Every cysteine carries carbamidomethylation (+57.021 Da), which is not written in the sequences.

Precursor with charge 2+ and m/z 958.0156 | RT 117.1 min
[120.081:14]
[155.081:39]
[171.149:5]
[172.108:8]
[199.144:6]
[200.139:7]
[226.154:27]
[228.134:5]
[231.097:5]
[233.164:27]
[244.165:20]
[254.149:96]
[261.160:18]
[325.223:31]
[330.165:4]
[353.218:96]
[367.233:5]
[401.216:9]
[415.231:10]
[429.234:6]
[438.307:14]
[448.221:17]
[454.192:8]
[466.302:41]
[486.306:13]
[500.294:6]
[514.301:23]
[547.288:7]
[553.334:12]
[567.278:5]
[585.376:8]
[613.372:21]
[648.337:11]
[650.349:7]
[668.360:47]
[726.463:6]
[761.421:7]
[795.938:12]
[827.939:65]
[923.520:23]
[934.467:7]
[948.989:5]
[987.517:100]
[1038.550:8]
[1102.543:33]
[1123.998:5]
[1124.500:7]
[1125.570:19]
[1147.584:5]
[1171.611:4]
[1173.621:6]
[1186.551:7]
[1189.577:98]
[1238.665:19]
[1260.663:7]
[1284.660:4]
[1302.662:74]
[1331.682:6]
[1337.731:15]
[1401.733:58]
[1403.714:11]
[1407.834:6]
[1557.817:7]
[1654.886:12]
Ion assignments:
244.165: y_2 +PK
448.221: y_4 +GM[Oxidation]
547.288: y_5 +V
648.337: y_6 +T
761.421: y_7 +L
987.517: y_9 +PE
1102.543: y_10 +D
1189.577: y_11 +S
1302.662: y_12 +I
1401.733: y_13 +V
1557.817: y_15 +GV
827.939: y_16^2 +P
261.160: b_2 +FL
415.231: b_4 +PG
514.301: b_5 +V
613.372: b_6 +V
226.154: y_2-18
923.520: y_9-64
1038.550: y_10-64
1125.570: y_11-64
1238.665: y_12-64
1284.660: y_12-18
1337.731: y_13-64
795.938: y_16-64^2
233.164: a_2
486.306: a_5
585.376: a_6
155.081: int PG
171.149: int VV-28
199.144: int VV
254.149: int PGV
353.218: int PGVV
367.233: int LPGV
466.302: int PGVVI
553.334: int PGVVIS
120.081: imm. F
Top candidate: FLPGVVISDPELTVGM[Oxidation]PK
Confidence: 99%
Chemical formula: C88H143N19O26S | Calculated mass: 1914.0172 Da | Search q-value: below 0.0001 | Order not fixed by the main ion series: F1-L2, P10-E11, G15-M16, P17-K18

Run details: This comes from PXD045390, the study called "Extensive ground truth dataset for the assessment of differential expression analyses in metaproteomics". The protease used was trypsin. Instrument and fragmentation method: Orbitrap Exploris 480, HCD.